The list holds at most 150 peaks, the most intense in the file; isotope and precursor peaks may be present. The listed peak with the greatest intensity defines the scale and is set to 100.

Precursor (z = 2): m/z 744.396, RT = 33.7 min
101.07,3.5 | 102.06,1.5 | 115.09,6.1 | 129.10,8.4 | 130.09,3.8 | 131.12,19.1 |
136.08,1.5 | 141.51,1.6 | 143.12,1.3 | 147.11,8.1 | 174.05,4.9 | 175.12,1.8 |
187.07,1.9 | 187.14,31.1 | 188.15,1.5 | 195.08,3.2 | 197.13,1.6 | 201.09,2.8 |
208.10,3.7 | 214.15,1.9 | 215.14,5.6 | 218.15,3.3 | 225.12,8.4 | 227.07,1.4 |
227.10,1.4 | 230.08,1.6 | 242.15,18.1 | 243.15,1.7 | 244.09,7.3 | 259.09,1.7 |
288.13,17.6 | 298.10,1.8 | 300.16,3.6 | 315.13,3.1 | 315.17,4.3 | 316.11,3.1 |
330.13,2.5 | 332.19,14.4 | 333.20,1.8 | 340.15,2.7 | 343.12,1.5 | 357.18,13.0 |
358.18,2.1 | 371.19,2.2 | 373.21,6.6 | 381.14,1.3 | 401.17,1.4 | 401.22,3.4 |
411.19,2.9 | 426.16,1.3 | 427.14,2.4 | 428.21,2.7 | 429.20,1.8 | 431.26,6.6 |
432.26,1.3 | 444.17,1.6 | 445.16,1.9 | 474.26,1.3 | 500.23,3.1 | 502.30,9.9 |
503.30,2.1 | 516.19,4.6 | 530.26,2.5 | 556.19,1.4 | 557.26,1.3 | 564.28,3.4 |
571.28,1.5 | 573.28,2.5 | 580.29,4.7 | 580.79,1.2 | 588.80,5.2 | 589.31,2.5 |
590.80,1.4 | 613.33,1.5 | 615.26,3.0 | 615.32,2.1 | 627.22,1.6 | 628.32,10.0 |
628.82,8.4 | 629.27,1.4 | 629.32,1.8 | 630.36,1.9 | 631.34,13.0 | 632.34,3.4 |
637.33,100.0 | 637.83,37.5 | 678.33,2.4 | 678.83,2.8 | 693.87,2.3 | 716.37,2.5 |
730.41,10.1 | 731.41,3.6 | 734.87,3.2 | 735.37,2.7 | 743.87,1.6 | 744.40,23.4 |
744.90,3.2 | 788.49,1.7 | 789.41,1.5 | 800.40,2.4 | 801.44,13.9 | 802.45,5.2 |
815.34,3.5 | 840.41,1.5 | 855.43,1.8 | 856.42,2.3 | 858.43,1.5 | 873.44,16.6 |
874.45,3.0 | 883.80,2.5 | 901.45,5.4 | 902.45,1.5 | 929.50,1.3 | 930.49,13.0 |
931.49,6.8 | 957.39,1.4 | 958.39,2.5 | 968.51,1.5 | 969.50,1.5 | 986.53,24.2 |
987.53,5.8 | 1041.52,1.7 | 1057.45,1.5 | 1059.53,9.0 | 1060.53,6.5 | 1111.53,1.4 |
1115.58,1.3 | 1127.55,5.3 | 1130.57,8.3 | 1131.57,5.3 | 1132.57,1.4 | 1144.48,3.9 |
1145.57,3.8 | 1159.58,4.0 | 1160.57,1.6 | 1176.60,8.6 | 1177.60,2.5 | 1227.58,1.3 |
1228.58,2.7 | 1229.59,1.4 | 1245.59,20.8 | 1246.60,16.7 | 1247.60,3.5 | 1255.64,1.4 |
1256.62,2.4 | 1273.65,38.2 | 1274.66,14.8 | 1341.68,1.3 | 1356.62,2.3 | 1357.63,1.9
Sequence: TIPW(+3.99)LENRTPEK
Assignment confidence: 90%
Modified residues: oxidation to kynurenine on W4
Molecular formula: C66H106N18O21
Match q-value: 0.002
Source protein: Alpha-actinin-2 (ACTN2, P35609)
Protein positions: 300-311
Order not fixed by the main ion series: E6-N7, P10-E11
Peak annotations: y_1 at 147.11, y_3 at 373.21, y_4 at 474.26, y_5 at 630.36, y_7 at 873.44, y_8 at 986.53, y_9 at 1176.60, y_9++ at 588.80, y_10 at 1273.65, y_10++ at 637.33, y_11++ at 693.87, b_2 at 215.14, b_7 at 858.43, b_9 at 1115.58, b_11 at 1341.68, y_1-H2O at 129.10, y_1-NH3 at 130.09, y_5-NH3 at 613.33, y_7-H2O at 855.43, y_7-NH3 at 856.42, y_8-H2O at 968.51, y_8-NH3 at 969.50, y_9-NH3 at 1159.58, y_9-NH3++ at 580.29, y_10-H2O at 1255.64, y_10-NH3 at 1256.62, y_10-H2O++ at 628.32, b_2-H2O at 197.13, a_2 at 187.14, p++ at 744.40, internal PE at 227.10, internal EN at 244.09, internal PW(+3.99) at 288.13, internal LEN at 357.18, internal IPW(+3.99) at 401.22, internal PW(+3.99)LE at 530.26, internal PW(+3.99)LENR at 800.40, imm(E) at 102.06, a_2 M+1 at 188.15, internal LEN M+1 at 358.18, y_9-NH3++ M+1 at 580.79, y_9++ M+1 at 589.31, y_10-H2O++ M+1 at 628.82, y_10-H2O++ M+2 at 629.32, y_10++ M+1 at 637.83, p++ M+1 at 744.90, y_7 M+1 at 874.45, y_8 M+1 at 987.53, y_9-NH3 M+1 at 1160.57, y_9 M+1 at 1177.60, y_10 M+1 at 1274.66

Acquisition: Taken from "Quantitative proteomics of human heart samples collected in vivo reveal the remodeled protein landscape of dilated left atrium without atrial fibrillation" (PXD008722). Origin (species): Homo sapiens. Sample details: material: right atrium biopsy; clinical group: mitral valve regurgitation; fraction: 1. The protein sample was treated with trypsin for digestion. Note that the data were acquired on Q Exactive with HCD fragmentation.